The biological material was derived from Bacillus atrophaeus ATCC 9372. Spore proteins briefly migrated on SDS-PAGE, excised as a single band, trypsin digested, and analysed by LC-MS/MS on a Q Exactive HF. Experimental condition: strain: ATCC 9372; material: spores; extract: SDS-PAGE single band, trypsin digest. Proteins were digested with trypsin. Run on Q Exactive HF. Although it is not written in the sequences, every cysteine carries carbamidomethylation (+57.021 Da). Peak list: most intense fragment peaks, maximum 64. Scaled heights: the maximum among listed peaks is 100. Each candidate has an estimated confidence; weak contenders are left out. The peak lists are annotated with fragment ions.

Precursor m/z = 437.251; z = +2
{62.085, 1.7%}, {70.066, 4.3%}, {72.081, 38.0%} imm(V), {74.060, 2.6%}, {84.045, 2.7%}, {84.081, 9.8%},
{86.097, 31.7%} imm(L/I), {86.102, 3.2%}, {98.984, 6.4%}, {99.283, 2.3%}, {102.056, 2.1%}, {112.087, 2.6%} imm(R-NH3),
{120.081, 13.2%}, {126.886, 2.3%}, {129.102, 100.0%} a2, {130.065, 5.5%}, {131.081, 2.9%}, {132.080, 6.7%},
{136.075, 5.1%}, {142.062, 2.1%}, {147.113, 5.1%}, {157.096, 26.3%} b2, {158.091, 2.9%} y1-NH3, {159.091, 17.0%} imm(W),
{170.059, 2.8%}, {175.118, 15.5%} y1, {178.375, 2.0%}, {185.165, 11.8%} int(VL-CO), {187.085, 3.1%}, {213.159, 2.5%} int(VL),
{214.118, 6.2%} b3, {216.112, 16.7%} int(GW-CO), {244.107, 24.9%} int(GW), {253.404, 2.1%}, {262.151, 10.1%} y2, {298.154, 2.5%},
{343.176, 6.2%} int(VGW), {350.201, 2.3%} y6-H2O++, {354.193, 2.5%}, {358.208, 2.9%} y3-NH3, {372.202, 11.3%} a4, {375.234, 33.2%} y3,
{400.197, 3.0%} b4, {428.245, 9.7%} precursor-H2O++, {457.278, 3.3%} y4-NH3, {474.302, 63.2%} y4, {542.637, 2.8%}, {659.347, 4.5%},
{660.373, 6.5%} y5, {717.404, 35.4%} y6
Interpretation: GVGWVLSR
Confidence: 0.99
Other candidates: none
Modified residues: none
Calculated monoisotopic mass: 872.4868 Da
Matched intensity: 83%
Species: Bacillus atrophaeus